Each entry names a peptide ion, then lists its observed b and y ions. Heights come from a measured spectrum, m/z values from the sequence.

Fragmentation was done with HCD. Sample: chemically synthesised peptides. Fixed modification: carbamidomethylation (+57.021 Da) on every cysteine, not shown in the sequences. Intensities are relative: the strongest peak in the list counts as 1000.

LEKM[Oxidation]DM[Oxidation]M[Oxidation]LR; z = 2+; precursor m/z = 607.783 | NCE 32
486.719[1000] = y7++
780.327[796] = b6
175.119[441] = y1
243.134[441] = b2
633.291[390] = b5
518.264[305] = b4
551.240[305] = y8++
697.301[305] = y5
844.336[254] = y6
972.431[237] = y7
582.274[203] = y4
371.229[85] = b3

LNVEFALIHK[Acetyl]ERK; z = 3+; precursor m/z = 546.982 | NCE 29
706.406[1000] = y11++
592.351[640] = y9++
656.872[590] = y10++
763.428[450] = y12++
228.134[350] = b2
518.817[170] = y8++
739.421[150] = y5
852.505[90] = y6
483.298[70] = y7++
602.362[60] = y4
327.203[40] = b3
965.589[40] = y7
426.756[30] = y6++
432.257[30] = y3
1036.626[20] = y8
303.214[10] = y2
370.214[10] = y5++

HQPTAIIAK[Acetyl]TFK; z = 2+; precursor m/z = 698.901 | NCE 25
1131.677[1000] = y10
266.125[760] = b2
630.372[60] = y11++
749.456[50] = y6
636.372[30] = y5
862.540[30] = y7
147.113[20] = y1
395.229[20] = y3
565.334[20] = y4
933.577[20] = y8
294.181[10] = y2
1002.573[10] = b9
1034.625[10] = y9

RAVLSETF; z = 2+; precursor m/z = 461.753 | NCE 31
656.373[1000] = b6
166.086[960] = y1
757.420[390] = b7
527.330[320] = b5
267.134[310] = y2
440.298[270] = b4
327.214[90] = b3

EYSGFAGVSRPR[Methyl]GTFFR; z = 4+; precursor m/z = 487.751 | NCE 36
552.630[1000] = y15+++
523.620[670] = y14+++
455.590[390] = y12+++
504.613[370] = y13+++
431.911[120] = y11+++
175.119[110] = y1
647.362[100] = y11++
682.881[90] = y12++
447.751[80] = y7++
569.317[70] = y9++
627.325[50] = y5
606.985[40] = y16+++
570.303[20] = y4
618.852[20] = y10++
469.256[10] = y3
784.926[10] = y14++

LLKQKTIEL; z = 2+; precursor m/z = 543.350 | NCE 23
477.803[1000] = b8++
430.266[800] = y7++
859.525[600] = y7
486.808[400] = y8++
227.175[200] = b2
731.430[200] = y6
825.556[200] = b7

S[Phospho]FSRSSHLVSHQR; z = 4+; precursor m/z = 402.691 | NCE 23
431.897[1000] = y11+++
370.214[430] = y6++
303.178[320] = y2
527.268[250] = y4
438.744[200] = y7++
480.920[200] = y12+++
292.831[160] = y7+++
402.887[160] = y10+++
313.672[150] = y5++
264.138[80] = y4++
440.236[80] = y3
626.337[80] = y5
350.853[70] = y9+++
220.622[60] = y3++
435.169[50] = b7++
175.119[40] = y1
482.260[30] = y8++
525.776[30] = y9++
321.842[20] = y8+++
435.863[20] = b11+++
491.711[20] = b8++
315.074[10] = b2
732.271[10] = b6
739.421[10] = y6

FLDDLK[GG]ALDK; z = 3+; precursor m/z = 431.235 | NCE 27
446.261[1000] = y4
262.140[480] = y2
375.224[310] = y3
688.399[300] = y5
261.160[290] = b2
516.272[270] = y8++
147.113[260] = y1
491.214[240] = b4
401.245[200] = y6++
572.814[190] = y9++
604.298[140] = b5
376.187[110] = b3
916.510[110] = y7
801.483[100] = y6
344.703[80] = y5++
458.759[80] = y7++
1031.537[80] = y8
223.634[20] = y4++

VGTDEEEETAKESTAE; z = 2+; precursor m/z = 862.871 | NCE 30
1094.485[1000] = y10
836.400[820] = y8
219.098[790] = y2
1223.527[650] = y11
664.315[590] = y6
965.442[520] = y9
148.060[410] = y1
735.352[410] = y7
373.172[370] = b4
157.097[340] = b2
1467.597[320] = y13
258.145[290] = b3
502.214[250] = b5